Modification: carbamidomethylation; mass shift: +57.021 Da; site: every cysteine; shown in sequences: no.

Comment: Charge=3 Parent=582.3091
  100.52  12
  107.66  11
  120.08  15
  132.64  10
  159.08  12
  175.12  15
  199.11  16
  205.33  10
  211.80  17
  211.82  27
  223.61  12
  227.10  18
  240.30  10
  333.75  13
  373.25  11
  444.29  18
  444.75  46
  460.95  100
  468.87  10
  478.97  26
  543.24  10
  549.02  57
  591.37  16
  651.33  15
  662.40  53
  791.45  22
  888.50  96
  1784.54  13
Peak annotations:
175.12 → y1
373.25 → y3
444.29 → y4
591.37 → y5
662.40 → y6
791.45 → y7
888.50 → y8
444.75 → y8++
159.08 → a2
199.11 → int(PE-CO)
227.10 → int(PE)
120.08 → immonium F
Match: GETLDDILPEAFAVVR [90%]
Theoretical neutral mass: 1743.9043 Da | Precursor mass error: +0.7 ppm | Intensity explained: 49% | Bond coverage: 7 of 15 | Protein match: Protein translocase subunit SecA 2 (secA2, Q183M9) | Location: 55-70 | Organism: Clostridioides difficile | Neutral mass: 1743.905 Da

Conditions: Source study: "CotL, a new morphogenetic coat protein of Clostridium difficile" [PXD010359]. Material from Clostridioides difficile 630 was analysed. Digestion enzyme: trypsin. Fragmentation: HCD; instrument: Q Exactive HF.